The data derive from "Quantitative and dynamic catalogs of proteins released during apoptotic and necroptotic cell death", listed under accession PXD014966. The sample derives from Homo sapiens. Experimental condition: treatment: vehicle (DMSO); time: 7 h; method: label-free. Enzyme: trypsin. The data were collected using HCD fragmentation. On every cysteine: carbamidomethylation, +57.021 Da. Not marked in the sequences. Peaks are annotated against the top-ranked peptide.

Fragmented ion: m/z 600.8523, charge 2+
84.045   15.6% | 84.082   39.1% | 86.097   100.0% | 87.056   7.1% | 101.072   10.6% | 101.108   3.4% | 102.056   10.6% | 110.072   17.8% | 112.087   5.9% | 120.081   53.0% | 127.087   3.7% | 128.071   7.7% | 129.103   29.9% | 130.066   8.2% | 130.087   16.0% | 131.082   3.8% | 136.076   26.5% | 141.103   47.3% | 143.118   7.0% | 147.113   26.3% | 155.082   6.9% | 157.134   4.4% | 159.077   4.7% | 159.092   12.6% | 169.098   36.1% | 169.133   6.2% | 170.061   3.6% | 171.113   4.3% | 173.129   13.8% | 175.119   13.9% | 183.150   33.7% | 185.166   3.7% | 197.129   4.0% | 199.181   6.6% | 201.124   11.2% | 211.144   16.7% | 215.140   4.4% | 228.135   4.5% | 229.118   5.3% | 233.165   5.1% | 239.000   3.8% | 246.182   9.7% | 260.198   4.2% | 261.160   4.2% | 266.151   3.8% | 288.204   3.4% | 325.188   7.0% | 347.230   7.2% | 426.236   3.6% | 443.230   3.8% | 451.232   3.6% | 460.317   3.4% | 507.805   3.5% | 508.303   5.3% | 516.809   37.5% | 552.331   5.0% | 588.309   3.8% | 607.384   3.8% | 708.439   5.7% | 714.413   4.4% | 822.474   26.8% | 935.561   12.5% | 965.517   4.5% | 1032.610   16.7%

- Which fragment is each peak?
  147.113 y1 +K | 260.198 y2 +I | 347.230 y3 +S | 460.317 y4 +L | 607.384 y5 +F | 822.474 y7 +NT | 935.561 y8 +L | 1032.610 y9 +P | 516.809 y9++ | 552.331 y10++ +A | 169.098 b2 +PA | 266.151 b3 +P | 129.103 y1-H2O | 130.087 y1-NH3 | 507.805 y9-H2O++ | 141.103 a2 | 173.129 internal-LS-CO | 183.150 internal-PL-CO | 201.124 internal-LS | 211.144 internal-PL | 228.135 internal-LN | 233.165 internal-FL-CO | 261.160 internal-FL | 325.188 internal-PLN | 426.236 internal-PLNT | 84.082 imm(K-NH3) | 86.097 imm(L/I) | 87.056 imm(N) | 101.108 imm(K) | 120.081 imm(F)

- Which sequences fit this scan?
  1. PAPLNTFLSIK | 0.99

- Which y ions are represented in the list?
  y1, y2, y3, y4, y5, y7, y8, y9 and y10.

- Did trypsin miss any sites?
  No missed cleavages.